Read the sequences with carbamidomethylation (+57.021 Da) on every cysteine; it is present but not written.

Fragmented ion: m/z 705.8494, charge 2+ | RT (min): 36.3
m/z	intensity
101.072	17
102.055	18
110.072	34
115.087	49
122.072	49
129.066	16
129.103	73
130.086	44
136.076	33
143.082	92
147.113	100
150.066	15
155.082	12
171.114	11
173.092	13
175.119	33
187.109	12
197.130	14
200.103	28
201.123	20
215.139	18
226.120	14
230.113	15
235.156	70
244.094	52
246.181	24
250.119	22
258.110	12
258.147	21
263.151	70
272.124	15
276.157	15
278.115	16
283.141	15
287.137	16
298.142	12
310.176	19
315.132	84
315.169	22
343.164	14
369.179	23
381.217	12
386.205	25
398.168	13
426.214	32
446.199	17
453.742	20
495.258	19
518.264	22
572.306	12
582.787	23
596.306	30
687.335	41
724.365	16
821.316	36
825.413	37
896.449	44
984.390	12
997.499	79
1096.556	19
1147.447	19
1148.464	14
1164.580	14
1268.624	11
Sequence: AAGDVTATQTNAYK, probability 99%
Modifications: none
Formula: C59H95N17O23
Calculated monoisotopic mass: 1409.6787 Da
Intensity explained: 56%
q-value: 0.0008
Protein match: LAMP family protein lmp-1 (lmp-1, Q11117)
Protein positions: 139-152
Species: Caenorhabditis elegans
Neutral mass: 1409.684 Da
Order not fixed by the main ion series: none
Ion assignments:
ion	m/z
y1	147.113
y2	310.176
y3	381.217
y4	495.258
y5	596.306
y6	724.365
y7	825.413
y8	896.449
y9	997.499
y10	1096.556
y12	1268.624
b2	143.082
b3	200.103
b4	315.132
b8	687.335
y1-H2O	129.103
y1-NH3	130.086
a2	115.087
a4	287.137
int(AG)	129.066
int(TA-H2O)	155.082
int(TA)	173.092
int(VT)	201.123
int(TQ)	230.113
int(AGD)	244.094
int(GDV)	272.124
int(AGDV)	343.164
Q immonium	101.072
Y immonium	136.076

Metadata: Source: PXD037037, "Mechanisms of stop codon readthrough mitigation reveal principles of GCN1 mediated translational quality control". Organisms in this study: Caenorhabditis elegans and Homo sapiens. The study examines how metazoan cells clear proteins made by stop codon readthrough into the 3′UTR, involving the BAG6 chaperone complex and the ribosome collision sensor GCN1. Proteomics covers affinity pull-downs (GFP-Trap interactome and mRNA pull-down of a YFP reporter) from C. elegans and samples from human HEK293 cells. enzyme=trypsin. Acquisition: HCD on Q Exactive HF.